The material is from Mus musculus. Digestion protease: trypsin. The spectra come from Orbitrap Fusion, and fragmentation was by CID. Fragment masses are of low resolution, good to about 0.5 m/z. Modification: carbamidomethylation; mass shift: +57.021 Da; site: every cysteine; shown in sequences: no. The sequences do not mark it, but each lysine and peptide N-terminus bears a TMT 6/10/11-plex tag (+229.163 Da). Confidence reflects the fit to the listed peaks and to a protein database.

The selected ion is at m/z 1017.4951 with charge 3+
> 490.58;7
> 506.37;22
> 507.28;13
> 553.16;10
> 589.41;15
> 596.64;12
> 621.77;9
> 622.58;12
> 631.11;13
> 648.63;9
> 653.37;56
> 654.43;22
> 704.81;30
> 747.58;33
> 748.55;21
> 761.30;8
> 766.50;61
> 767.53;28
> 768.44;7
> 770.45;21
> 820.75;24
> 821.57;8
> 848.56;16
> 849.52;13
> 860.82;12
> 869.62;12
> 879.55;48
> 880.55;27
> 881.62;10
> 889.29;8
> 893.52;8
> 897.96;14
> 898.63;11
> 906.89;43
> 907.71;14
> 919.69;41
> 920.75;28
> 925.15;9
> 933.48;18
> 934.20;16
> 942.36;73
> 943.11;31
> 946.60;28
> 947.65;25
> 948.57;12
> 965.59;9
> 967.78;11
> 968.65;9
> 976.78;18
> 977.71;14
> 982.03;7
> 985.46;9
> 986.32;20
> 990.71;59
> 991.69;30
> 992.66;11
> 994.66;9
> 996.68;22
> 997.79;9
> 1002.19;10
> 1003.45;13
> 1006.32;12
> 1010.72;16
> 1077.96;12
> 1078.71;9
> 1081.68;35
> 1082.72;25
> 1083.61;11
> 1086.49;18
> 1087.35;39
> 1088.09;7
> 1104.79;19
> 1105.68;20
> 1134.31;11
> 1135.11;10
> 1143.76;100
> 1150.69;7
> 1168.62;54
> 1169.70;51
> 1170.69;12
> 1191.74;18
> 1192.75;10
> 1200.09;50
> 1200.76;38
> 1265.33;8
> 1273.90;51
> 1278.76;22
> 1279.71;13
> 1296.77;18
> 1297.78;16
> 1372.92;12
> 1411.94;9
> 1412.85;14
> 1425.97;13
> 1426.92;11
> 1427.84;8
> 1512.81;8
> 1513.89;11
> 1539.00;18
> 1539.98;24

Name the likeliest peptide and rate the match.
PYGTVTAANSSFLTDGASAMLIM[+15.9949]SEDR (99%)

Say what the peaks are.
490.58: b2, 506.37: y4, 653.37: y5, 654.43: y5 isotope, 747.58: b5, 748.55: b5 isotope, 766.50: y6, 767.53: y6 isotope, 820.75: b14 2+, 848.56: b6, 879.55: y7, 880.55: y7 isotope, 906.89: b16 2+, 919.69: b7, 920.75: b7 isotope, 942.36: b17 2+, 976.78: b18-H2O 2+, 990.71: b8, 991.69: b8 isotope, 1010.72: y8, 1081.68: y9, 1082.72: y9 isotope, 1104.79: b9, 1134.31: b21-H2O 2+, 1150.69: y10-H2O, 1168.62: y10, 1191.74: b10, 1192.75: b10 isotope, 1200.09: b22 2+, 1278.76: b11, 1296.77: y12, 1297.78: y12 isotope, 1512.81: y14, 1539.00: b13

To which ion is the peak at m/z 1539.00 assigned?
m/z 1539.00 = b13; the first 13 residues (PYGTVTAANSSFL), charge 1+.

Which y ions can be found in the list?
y4, y5, y6, y7, y8, y9, y10, y12 and y14.

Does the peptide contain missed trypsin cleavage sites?
None.